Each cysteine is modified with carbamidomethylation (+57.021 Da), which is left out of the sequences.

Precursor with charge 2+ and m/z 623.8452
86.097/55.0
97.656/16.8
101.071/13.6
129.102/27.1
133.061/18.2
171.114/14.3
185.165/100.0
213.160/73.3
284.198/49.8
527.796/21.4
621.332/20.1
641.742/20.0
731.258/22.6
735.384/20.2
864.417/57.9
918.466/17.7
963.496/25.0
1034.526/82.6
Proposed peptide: LVAVESMK[GG]QK (confidence 85%)
Formula: C53H95N15O17S
Monoisotopic mass: 1245.6751 Da
Share of listed intensity explained: 79%
Backbone bonds with an ion: 4 of 9
Taxon: Mus musculus
Peak assignments:
86.097  imm L/I
101.071  imm Q
129.102  y1-H2O
171.114  internal-VA
185.165  a2
213.160  b2
284.198  b3
735.384  y5
864.417  y6
963.496  y7
1034.526  y8

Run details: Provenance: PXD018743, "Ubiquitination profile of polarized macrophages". Origin (species): Mus musculus. Recorded for this sample: material: macrophages; treatment: vehicle (PBS); extract: K-ε-GG ubiquitin remnant peptide enrichment. Proteolysis was carried out with trypsin. The instrument in this experiment was Q Exactive; ions were fragmented by HCD.